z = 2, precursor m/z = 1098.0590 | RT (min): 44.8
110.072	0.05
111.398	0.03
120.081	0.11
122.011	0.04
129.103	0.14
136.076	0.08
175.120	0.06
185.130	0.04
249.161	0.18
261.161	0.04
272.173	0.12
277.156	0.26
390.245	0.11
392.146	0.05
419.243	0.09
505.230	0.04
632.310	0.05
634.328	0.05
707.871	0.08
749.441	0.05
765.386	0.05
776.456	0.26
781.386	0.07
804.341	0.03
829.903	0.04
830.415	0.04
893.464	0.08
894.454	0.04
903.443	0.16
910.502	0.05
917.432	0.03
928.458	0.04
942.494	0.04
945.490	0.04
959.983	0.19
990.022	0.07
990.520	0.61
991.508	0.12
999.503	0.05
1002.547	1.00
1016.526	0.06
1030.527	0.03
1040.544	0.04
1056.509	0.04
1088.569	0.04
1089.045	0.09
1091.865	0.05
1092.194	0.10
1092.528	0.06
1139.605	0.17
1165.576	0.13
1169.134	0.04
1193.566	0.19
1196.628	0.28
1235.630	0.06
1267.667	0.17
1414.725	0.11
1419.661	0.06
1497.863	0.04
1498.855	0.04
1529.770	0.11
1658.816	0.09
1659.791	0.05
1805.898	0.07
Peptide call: YIIFEDFAGHPEPFLFPR - very high
Modified residues: none
Elemental formula: C109H147N23O26
Theoretical neutral mass: 2194.0888 Da
Precursor error: +6.7 ppm
Intensity explained: 70%
Cleavages seen: 14 of 17
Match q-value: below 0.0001
Source protein: Uncharacterized protein (DVU_3085, Q726M1)
Protein's organism: Nitratidesulfovibrio vulgaris
Ion assignments: imm H at 110.07, imm F at 120.08, imm Y at 136.08, y1+ at 175.12, a2+ at 249.16, int IF at 261.16, y2+ at 272.17, b2+ at 277.16, b3+ at 390.25, int FED at 392.15, y3+ at 419.24, int IFED at 505.23, y11++ at 634.33, y12++ at 707.87, y13++ at 765.39, y6+ at 776.46, b6+ at 781.39, y14++ at 829.90, y15++ at 903.44, b7+ at 928.46, y16++ at 959.98, b8+ at 999.50, y8+ at 1002.55, y17++ at 1016.53, b9+ at 1056.51, parent-H2O++ at 1089.05, y9+ at 1139.61, a10+ at 1165.58, b10+ at 1193.57, y10+ at 1196.63, y11+ at 1267.67, y12+ at 1414.73, b12+ at 1419.66, y13+ at 1529.77, y14+ at 1658.82, y15+ at 1805.90

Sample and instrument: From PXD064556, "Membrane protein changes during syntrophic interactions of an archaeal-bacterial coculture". The study covers Nitratidesulfovibrio vulgaris str. Hildenborough and Methanococcus maripaludis S2. Experimental condition: material: whole cells; medium: CCMA medium, anaerobic, 37 °C; time: stationary phase. Proteolytic enzyme: trypsin. Mass spectrometer Orbitrap Exploris 480, fragmentation HCD.